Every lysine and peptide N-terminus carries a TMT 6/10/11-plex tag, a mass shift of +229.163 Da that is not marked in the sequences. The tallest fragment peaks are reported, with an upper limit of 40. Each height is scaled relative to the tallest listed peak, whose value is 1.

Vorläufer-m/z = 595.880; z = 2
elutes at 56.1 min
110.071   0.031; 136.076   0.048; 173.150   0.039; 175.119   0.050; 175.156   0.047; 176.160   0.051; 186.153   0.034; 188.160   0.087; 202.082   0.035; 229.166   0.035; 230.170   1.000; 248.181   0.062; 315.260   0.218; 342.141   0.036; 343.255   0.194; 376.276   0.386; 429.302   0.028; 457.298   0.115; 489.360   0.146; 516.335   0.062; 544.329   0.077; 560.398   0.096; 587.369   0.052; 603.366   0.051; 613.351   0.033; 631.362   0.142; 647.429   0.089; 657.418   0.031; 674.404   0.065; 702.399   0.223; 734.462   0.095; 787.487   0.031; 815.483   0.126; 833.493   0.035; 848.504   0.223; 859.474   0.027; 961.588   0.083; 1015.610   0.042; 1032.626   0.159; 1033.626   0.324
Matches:
1. INSSAIK - very high
Mods: only the fixed ones; Molecular formula: C47[13C]8H97N11[15N]2O15; Bonds covered: 6 of 6; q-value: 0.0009; Species: Homo sapiens; Precursor neutral mass: 1189.745 Da
Interpreted peaks: y(1) 376.276; y(2) 489.360; y(3) 560.398; y(4) 647.429; y(5) 734.462; y(6) 848.504; b(1) 343.255; b(2) 457.298; b(3) 544.329; b(4) 631.362; b(5) 702.399; b(6) 815.483; b(4)-H2O 613.351; a(1) 315.260; a(2) 429.302; a(3) 516.335; a(4) 603.366; a(5) 674.404; a(6) 787.487; prec-NH3^2 587.369; internal-NS 202.082; cleaved tag 230.170

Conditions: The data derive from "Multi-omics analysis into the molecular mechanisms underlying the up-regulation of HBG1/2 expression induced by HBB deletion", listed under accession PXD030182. The sample was taken from Homo sapiens. FASP trypsin digestion, 6-plex TMT labelling, HPLC peptide fractionation, TiO2 phosphopeptide enrichment; nano-LC (EASY-nLC 1000) C18 gradient with formic acid/acetonitrile, Orbitrap Exploris 480, DDA top-15 HCD. The sample: strain: HUDEP2; material: cells; mixed conditions: wild type and HBB knockout. Protein digestion was performed with trypsin. The fragments were produced by HCD.